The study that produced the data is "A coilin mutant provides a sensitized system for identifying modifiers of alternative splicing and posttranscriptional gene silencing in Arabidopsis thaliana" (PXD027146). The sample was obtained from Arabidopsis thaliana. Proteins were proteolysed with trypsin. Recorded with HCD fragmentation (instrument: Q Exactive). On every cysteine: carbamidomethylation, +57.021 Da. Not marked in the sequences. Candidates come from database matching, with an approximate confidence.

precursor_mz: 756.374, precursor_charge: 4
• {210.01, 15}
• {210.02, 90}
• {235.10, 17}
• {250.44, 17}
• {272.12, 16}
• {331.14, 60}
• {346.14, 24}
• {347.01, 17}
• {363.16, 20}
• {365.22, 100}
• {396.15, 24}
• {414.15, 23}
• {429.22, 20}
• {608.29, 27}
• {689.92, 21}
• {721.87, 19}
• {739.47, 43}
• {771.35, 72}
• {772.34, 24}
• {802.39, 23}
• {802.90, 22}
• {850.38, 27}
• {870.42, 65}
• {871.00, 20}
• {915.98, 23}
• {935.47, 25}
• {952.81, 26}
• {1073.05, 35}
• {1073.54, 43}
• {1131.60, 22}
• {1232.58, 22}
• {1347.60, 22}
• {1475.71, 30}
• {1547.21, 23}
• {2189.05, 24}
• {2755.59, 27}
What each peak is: 272.12 internal AAE, 331.14 b3, 363.16 internal AQY, 429.22 internal ELW, 608.29 y5, 771.35 y6, 870.42 y7, 1073.05 y17²⁺, 1232.58 y10, 1347.60 y11, 1475.71 y12
Plausible peptides:
* MAQYAAELWELLKKDNTFVYMCGLK	90%
Mods: only the fixed ones | Chemical formula: C138H212N32O38S3 | Monoisotopic mass: 3021.4802 Da | Cleavages seen: 8 of 24 | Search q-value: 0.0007 | Observed mass: 3021.467 Da | Stretches of unproven order: M1-Q3, Y4-L8, W9-K13, N16-F18, M21-K25